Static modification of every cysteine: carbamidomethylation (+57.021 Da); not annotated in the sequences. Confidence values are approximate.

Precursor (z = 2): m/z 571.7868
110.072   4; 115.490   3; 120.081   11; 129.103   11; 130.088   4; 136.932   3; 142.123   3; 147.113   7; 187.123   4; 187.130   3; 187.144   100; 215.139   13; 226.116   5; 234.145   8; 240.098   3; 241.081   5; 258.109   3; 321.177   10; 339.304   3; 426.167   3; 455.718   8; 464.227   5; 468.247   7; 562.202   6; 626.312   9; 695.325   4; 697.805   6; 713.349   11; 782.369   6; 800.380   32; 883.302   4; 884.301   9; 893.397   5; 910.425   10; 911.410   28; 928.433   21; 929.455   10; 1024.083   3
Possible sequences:
  TIQSSGTFSSK (confidence 99%)
Molecular formula: C48H79N13O19
Precursor mass error: -2.2 ppm
Bond coverage: 8 of 10
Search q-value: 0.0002
Source protein: Alpha-2-macroglobulin (A2M, P01023)
Position in protein: 1279-1289
Specificity: one end was not made by the enzyme
Annotated peaks:
187.144: a2
800.380: y8
911.410: y9-NH3
928.433: y9
215.139: b2
129.103: y1-H2O
713.349: y7
120.081: imm(F)
910.425: y9-H2O
321.177: y3
626.312: y6
234.145: y2
455.718: y9-H2O++
147.113: y1
468.247: y4
782.369: y8-H2O
130.088: y1-NH3

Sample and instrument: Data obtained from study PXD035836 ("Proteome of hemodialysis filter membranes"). The sample derives from Homo sapiens. The sample: material: hemodialysis membrane eluate; clinical group: end stage renal disease; treatment: hemodialysis; extract: chaotropic buffer elution; time: day 5; method: Orbitrap Exploris 480 with FAIMS. The protein sample was treated with trypsin for digestion. Spectra were acquired by HCD fragmentation.